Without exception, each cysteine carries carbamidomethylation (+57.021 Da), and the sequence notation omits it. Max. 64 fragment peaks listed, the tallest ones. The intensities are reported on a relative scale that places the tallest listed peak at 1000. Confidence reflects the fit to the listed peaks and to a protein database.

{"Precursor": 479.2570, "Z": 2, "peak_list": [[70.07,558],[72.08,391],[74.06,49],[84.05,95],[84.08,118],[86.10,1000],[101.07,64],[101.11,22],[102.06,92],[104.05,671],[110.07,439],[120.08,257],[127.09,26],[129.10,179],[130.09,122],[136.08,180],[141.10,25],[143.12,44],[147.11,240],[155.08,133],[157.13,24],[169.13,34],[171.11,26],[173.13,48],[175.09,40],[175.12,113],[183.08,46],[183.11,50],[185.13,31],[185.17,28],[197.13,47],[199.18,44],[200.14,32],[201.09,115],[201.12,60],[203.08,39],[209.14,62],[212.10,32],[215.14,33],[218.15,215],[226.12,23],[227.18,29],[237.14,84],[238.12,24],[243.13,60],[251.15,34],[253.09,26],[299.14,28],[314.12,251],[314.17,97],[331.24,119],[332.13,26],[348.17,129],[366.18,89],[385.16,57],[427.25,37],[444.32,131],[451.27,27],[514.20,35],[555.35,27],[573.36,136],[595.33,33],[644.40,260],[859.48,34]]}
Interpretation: [Gln->pyro-Glu]-QAMAELLAK
Posterior probability: 99%
Lower-ranked matches: nothing close
PTMs: cyclisation to pyroglutamate on the N-terminus; Calculated mass: 956.5001 Da; Precursor error: -0.7 ppm; Explained intensity: 61%; Bond coverage: 7 of 8; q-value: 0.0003
Annotated peaks:
- a1, 84.05
- Imm-K-NH3, 84.08
- Imm-L/I, 86.10
- Imm-Q, 101.07
- Imm-K, 101.11
- Imm-E, 102.06
- Imm-M, 104.05
- y1-H2O, 129.10
- y1-NH3, 130.09
- y1, 147.11
- a2, 155.08
- internal LA-CO, 157.13
- internal AM-CO, 175.09
- b2, 183.08
- internal LA, 185.13
- internal LL-CO, 199.18
- y2-H2O, 200.14
- internal AE, 201.09
- y2-NH3, 201.12
- internal AM, 203.08
- internal EL-CO, 215.14
- y2, 218.15
- internal LL, 227.18
- internal EL, 243.13
- b3, 314.12
- internal AEL, 314.17
- y3, 331.24
- internal MAE, 332.13
- b4, 385.16
- internal AELL, 427.25
- y4, 444.32
- b5, 514.20
- y5-H2O, 555.35
- y5, 573.36
- y6, 644.40

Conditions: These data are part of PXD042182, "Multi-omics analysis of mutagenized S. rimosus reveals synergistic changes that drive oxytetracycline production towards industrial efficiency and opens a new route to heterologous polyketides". Source organism: Streptomyces rimosus subsp. rimosus. The sample: material: cells. The digestion used trypsin. The data come from Q Exactive HF. Multiply charged fragments may be listed at their singly charged m/z, since the data were charge-deconvoluted.